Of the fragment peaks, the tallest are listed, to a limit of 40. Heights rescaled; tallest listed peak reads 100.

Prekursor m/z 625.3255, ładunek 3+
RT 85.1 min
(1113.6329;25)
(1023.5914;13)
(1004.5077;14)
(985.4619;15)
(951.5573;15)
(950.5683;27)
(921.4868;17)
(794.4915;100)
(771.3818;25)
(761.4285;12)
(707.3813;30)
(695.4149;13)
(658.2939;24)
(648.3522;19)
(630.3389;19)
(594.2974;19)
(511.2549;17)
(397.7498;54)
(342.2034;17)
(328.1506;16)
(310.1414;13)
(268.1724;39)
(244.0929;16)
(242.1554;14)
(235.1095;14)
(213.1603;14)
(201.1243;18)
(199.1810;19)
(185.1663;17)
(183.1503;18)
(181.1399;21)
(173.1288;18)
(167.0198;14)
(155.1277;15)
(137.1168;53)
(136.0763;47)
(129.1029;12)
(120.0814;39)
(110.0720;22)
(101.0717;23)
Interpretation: HPNIVSLQDVLM[+15.9949]QDSR[+6.0201]
Certainty: 0.99
Other possibilities: -
Modified residues: oxidation on M12 and a heavy SILAC label on R16
Formula: C72[13C]6H130N24O27S
Calculated mass: 1872.9459 Da
Matched intensity: 32%
Labelled peaks:
m/z 268.1724: y2
m/z 707.3813: y6-CH4SO
m/z 771.3818: y6
m/z 658.2939: y5
m/z 101.0717: Q immonium
m/z 110.0720: H immonium
m/z 181.1399: y1
m/z 648.3522: b6
m/z 594.2974: y5-CH4SO
m/z 630.3389: b6-H2O
m/z 511.2549: y4
m/z 985.4619: y8
m/z 1004.5077: b9
m/z 761.4285: b7

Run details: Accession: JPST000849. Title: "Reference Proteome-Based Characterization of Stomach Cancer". Sample species: Homo sapiens. Quantitative proteomic characterization of stomach (gastric) cancer cell lines using a SILAC-labelled reference proteome as an internal standard. Several gastric cancer cell lines (SNU-1, SNU-5, SNU-16, MKN-45, MKN-74) were analysed with replicates and peptide fractionation. The sample: strain: SNU-16; material: cells; health: stomach cancer; fraction: fraction 6. Proteins were cut into peptides with trypsin. The instrument in this experiment was Q Exactive; ions were fragmented by HCD.